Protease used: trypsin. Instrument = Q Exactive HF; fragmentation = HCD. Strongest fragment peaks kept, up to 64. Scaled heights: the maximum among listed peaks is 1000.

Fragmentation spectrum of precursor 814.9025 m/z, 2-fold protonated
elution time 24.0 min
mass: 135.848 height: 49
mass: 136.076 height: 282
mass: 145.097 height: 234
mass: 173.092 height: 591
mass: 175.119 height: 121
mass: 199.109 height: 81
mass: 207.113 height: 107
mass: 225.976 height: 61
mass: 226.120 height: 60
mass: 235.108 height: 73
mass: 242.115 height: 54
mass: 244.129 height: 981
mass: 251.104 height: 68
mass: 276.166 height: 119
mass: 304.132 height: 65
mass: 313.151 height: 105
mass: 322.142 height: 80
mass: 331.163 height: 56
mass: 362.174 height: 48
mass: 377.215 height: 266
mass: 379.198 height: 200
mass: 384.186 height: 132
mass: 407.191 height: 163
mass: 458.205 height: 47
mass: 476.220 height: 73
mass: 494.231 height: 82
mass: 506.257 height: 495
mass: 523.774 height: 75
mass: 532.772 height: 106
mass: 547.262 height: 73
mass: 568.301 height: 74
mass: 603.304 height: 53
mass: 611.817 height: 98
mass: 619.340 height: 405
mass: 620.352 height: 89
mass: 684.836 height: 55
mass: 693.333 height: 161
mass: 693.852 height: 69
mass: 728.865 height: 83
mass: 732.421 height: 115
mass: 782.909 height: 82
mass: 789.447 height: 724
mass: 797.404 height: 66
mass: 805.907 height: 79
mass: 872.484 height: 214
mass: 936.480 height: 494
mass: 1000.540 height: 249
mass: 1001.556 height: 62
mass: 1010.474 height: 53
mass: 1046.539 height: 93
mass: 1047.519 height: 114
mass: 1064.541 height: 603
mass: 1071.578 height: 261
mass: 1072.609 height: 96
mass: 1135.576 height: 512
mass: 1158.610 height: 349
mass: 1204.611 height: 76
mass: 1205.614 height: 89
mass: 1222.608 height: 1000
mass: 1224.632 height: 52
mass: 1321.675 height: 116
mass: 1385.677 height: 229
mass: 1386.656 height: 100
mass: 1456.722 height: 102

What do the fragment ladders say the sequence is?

The precursor has m/z 814.9025 and charge 2+, which gives a neutral mass of 1627.790 Da.

Start at 19.018 (water plus a proton) and follow the y series from the C-terminus:
y1 175.119: +156.101 = R
y2 276.166: +101.047 = T
y3 377.215: +101.049 = T
y4 506.257: +129.042 = E
y5 619.340: +113.083 = L/I
y6 732.421: +113.081 = L/I
y7 789.447: +57.026 = G
y8 936.480: +147.033 = M(+15.99)
y9 1064.541: +128.061 = Q
y10 1135.576: +71.035 = A
y11 1222.608: +87.032 = S
y12 1385.677: +163.069 = Y
y13 1456.722: +71.045 = A
MH+ exceeds the last y ion by 172.08, corresponding to perhaps A + T (order unknown)

Series: b; read from: N-terminus; start: a proton (1.007):
b2 173.092: +172.085 = perhaps A + T (order unknown)
b3 244.129: +71.037 = A
b4 407.191: +163.062 = Y
b5 494.231: +87.040 = S
b(n) 1010.474: +516.243 = an unassigned stretch

Partial sequence: <gap 172.085>AYSAQM(+15.99)GLLETTR. Read L as L or I.

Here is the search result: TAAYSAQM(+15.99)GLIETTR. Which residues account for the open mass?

172.085 = TA (calculated 172.085)
Total: 1627.788 Da calculated, 1627.790 Da from the precursor.

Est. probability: 99%
Assigned peaks:
mz,ion
136.076,imm Y
145.097,a2
173.092,b2
175.119,y1
207.113,internal-AY-CO
226.120,b3-H2O
235.108,internal-AY
244.129,b3
251.104,internal-YS
276.166,y2
322.142,internal-AYS
377.215,y3
379.198,a4
407.191,b4
476.220,b5-H2O
494.231,b5
506.257,y4
523.774,y9-H2O++
532.772,y9++
568.301,y10++
603.304,y11-NH3++
611.817,y11++
619.340,y5
684.836,y12-NH3++
728.865,y13++
732.421,y6
789.447,y7
805.907,precursor-H2O++
872.484,y8-CH4SO
936.480,y8
1000.540,y9-CH4SO
1010.474,b10
1046.539,y9-H2O
1047.519,y9-NH3
1064.541,y9
1071.578,y10-CH4SO
1135.576,y10
1158.610,y11-CH4SO
1204.611,y11-H2O
1205.614,y11-H2O M+1
1222.608,y11
1321.675,y12-CH4SO
1385.677,y12
1456.722,y13